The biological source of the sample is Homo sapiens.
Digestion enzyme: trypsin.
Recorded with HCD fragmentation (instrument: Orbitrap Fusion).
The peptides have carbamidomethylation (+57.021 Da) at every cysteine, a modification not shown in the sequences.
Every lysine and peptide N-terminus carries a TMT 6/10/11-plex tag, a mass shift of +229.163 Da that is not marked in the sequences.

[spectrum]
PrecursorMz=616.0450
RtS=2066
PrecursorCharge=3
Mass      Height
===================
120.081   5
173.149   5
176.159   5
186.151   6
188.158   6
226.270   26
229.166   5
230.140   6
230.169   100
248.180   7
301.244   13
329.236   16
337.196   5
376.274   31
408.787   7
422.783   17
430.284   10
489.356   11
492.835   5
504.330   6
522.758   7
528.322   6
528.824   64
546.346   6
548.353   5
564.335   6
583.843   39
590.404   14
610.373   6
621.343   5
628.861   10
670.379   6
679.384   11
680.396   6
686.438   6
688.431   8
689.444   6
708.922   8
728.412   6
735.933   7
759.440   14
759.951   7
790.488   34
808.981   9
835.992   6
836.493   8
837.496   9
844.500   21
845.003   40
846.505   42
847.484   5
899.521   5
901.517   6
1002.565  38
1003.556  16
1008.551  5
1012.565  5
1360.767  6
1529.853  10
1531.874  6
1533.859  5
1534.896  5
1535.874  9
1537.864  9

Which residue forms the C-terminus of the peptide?
The residue is lysine (K).

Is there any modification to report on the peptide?
Nope.

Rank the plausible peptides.
VTGKPDAETLK
Conf.: 0.99

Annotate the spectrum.
230.17 is tag ion, 528.82 is b6++, 1002.57 is y7, 790.49 is y5, 376.27 is y1, 422.78 is b4++, 329.24 is b1, 590.40 is y3, 759.44 is y10++, 301.24 is a1, 679.38 is b9++, 489.36 is y2, 628.86 is b8++, 430.28 is b2, 708.92 is y9++, 735.93 is b10++, 564.34 is b7++, 610.37 is prec-NH3+++, 670.38 is b9-H2O++

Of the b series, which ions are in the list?
b1, b2, b4, b6, b7, b8, b9 and b10.